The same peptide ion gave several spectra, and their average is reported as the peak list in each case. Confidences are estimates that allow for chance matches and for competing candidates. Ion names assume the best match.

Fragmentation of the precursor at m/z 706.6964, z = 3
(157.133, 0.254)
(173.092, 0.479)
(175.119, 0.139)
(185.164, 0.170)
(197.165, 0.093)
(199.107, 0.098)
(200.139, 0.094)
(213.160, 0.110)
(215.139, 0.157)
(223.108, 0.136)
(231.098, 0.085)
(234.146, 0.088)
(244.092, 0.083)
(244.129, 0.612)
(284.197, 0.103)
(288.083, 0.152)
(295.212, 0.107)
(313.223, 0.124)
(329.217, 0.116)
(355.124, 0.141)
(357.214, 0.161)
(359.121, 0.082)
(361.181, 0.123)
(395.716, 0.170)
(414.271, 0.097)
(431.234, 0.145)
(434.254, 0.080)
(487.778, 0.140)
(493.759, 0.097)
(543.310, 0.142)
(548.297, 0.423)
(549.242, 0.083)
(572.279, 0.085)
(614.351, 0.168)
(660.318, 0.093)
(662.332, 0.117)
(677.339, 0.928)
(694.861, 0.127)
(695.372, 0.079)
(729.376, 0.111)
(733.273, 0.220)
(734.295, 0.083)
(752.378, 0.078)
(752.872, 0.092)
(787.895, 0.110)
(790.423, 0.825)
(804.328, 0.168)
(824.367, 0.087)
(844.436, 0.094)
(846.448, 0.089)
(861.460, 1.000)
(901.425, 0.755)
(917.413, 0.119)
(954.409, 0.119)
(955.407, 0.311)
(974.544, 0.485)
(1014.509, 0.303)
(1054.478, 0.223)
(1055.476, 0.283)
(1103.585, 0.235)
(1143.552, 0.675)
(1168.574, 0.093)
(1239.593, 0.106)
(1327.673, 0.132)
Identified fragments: 434.254 [y3] | 752.872 [y13²⁺] | 200.139 [b2] | 313.223 [b3] | 414.271 [b4] | 543.310 [b5] | 614.351 [b6] | 729.376 [b7] | 901.425 [b9] | 1014.509 [b10] | 1143.552 [b11] | 572.279 [b11²⁺] | 1327.673 [b13] | 660.318 [y5-H2O] | 844.436 [y7-H2O] | 295.212 [b3-H2O] | 244.092 [int AN[Deamidated]G] | 288.083 [int N[Deamidated]GD] | 359.121 [int AN[Deamidated]GD]
Candidate peptides:
1. KALTEAN[Deamidated]GDIELAIEN[Deamidated]MRK (0.99)
Modified residues: deamidation on N7 and deamidation on N16; Formula: C89H152N24O33S; Theoretical neutral mass: 2117.0674 Da; Protein match: Elongation factor Ts (tsf, P0A6P1); Residues: 25-43; Protein's organism: Escherichia coli; Order taken from the database: K1-A2, G8-D9, L12-A13, I14-N16, M17-K19

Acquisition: The sample was prepared from Escherichia coli. The technique used to fragment the peptides was HCD.